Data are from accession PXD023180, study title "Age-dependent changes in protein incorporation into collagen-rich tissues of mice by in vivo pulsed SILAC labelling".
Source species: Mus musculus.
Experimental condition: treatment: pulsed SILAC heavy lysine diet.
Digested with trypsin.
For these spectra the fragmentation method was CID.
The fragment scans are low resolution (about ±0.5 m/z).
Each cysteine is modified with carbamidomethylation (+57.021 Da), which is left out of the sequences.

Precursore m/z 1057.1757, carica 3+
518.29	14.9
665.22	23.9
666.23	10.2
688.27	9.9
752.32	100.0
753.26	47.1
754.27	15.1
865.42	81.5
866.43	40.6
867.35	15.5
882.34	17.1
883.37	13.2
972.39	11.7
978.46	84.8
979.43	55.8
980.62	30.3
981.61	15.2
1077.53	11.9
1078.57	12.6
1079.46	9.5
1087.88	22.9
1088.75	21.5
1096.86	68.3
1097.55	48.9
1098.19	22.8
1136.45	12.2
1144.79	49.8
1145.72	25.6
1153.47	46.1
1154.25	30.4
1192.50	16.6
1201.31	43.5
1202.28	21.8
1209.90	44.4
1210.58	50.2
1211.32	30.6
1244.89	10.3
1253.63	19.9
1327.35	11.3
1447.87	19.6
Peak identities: y4 (518.29), y5 (665.22), y6 (752.32), y7 (865.42), y8 (978.46), y9 (1077.53), y20++ (1144.79), y21++ (1201.31), b7 (882.34), b9 (1097.55), b10 (1210.58), b19++ (1096.86), b20++ (1153.47), b21++ (1209.90), y5 isotope (666.23), y6 isotope (753.26), y7 isotope (866.43), y8 isotope (979.43)
Proposed peptide: YLFDTELSQIQTHVSDTNVILSM[Oxidation]DNNR
Probability correct: 90%
Competing matches: -
Molecular formula: C135H213N37O49S | Calculated mass: 3168.5034 Da | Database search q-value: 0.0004 | Source protein: Keratin, type II cytoskeletal 1b (Krt77, Q6IFZ6) | Protein's organism: Mus musculus | Precursor neutral mass: 3168.505 Da | Order not shown by the fragments: Y1-E6, S8-Q9, Q11-N18, D24-R27